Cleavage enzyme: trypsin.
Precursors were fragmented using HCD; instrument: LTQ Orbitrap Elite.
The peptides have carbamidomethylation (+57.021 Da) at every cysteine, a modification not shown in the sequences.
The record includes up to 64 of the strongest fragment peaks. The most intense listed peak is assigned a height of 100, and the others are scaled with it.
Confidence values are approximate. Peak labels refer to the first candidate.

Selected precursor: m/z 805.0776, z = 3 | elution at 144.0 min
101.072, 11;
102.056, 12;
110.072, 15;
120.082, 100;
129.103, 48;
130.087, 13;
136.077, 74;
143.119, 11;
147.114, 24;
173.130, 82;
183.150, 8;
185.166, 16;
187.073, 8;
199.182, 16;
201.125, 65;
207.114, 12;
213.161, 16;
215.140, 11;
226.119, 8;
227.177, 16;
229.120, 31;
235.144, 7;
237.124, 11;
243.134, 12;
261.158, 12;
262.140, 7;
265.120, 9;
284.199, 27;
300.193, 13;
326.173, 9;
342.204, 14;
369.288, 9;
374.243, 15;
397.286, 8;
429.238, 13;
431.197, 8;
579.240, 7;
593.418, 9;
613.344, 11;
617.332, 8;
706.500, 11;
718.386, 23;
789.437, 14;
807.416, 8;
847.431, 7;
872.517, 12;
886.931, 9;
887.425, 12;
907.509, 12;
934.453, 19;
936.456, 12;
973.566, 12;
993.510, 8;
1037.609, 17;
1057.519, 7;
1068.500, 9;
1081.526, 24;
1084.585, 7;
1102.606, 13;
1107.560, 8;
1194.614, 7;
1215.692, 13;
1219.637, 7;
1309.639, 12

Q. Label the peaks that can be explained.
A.
147.114	y1
374.243	y3
617.332	y5
718.386	y6
847.431	y7
934.453	y8
1081.526	y9
1194.614	y10
1309.639	y11
886.931	y15^2
936.456	y16^2
1057.519	y18^2
201.125	b2
300.193	b3
429.238	b4
1219.637	b11
129.103	y1-18
130.087	y1-17
173.130	a2
185.166	internal IV-28
213.161	internal IV
215.140	internal EL-28
229.120	internal VE
243.134	internal EL
342.204	internal IVE
102.056	Imm-E
120.082	Imm-F
136.077	Imm-Y
887.425	y15^2+i

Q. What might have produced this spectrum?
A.
1. SIVELVGDYKDIFSETNENLK (confidence 0.99)